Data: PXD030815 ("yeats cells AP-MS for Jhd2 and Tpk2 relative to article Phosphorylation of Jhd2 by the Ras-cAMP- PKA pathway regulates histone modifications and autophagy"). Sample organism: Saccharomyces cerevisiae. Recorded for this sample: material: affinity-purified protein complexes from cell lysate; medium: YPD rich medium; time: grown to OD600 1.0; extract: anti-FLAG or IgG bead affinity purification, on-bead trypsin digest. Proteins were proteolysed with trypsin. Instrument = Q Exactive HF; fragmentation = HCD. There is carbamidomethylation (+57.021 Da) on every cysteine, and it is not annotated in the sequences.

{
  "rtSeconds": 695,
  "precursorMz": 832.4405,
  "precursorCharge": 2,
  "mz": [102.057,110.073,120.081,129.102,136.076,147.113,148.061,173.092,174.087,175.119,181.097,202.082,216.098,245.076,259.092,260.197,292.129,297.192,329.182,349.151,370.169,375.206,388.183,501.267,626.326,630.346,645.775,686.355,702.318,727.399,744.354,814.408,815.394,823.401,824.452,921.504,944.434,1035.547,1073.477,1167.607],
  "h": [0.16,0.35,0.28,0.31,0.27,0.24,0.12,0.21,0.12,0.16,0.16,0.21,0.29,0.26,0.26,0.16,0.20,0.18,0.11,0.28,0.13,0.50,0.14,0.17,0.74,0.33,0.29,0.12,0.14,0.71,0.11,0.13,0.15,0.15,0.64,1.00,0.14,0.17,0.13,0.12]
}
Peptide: TASQLQNPPPPPSTTK
Probability correct: 0.90
Other contenders: none close
Modified residues: none; Theoretical neutral mass: 1662.8577 Da; Precursor mass error: +5.3 ppm; Intensity explained: 42%; Protein match: Sphingolipid long chain base-responsive protein PIL1 (PIL1, P53252); Protein positions: 14-29; Observed mass: 1662.866 Da; Specificity: one end was not made by the enzyme
Marked peaks: {"921.504": "y9", "727.399": "y7", "824.452": "y8", "630.346": "y6", "129.102": "y1-H2O", "147.113": "y1", "173.092": "b2", "501.267": "b5", "1035.547": "y10", "823.401": "b8-NH3", "388.183": "b4", "370.169": "b4-H2O", "329.182": "int SQL"}